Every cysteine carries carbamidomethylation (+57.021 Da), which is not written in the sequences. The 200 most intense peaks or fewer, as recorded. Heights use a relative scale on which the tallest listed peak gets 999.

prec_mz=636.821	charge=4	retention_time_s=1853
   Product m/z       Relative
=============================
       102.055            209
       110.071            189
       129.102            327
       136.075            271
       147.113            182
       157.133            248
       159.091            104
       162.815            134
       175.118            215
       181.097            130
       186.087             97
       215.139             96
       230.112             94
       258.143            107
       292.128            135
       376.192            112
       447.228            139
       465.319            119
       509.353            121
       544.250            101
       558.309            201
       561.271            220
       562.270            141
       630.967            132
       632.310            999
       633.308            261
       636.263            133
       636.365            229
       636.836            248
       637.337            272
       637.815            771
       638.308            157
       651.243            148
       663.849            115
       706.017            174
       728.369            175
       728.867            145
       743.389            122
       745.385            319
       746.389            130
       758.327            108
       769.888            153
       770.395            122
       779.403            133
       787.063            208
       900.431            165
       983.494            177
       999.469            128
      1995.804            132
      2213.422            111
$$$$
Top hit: CGKKKVWLDPNETNEIANANSR - fairly high
Modifications: only the fixed ones | Calculated mass: 2543.2551 Da | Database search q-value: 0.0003 | Source protein: Large ribosomal subunit protein eL19 (RPL19, P84098) | Precursor neutral mass: 2543.255 Da
What each peak is: 175.118 y1, 376.192 y3, 447.228 y4, 561.271 y5, 632.310 y6, 745.385 y7, 663.849 b11(2+), 728.369 b12(2+), 900.431 b15(2+), 544.250 y5-17, 769.888 b13-18(2+), 983.494 b17-18(2+), 186.087 internal-AN, 102.055 Imm-E, 159.091 Imm-W, 562.270 y5+i, 633.308 y6+i, 728.867 b12(2+)+i, 746.389 y7+i, 770.395 b13-18(2+)+i

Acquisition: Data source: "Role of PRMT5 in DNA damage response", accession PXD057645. Taxon: Homo sapiens. Sample details: treatment: untreated. Digestion was done with trypsin. Which instrument and fragmentation? Orbitrap Exploris 240 and HCD.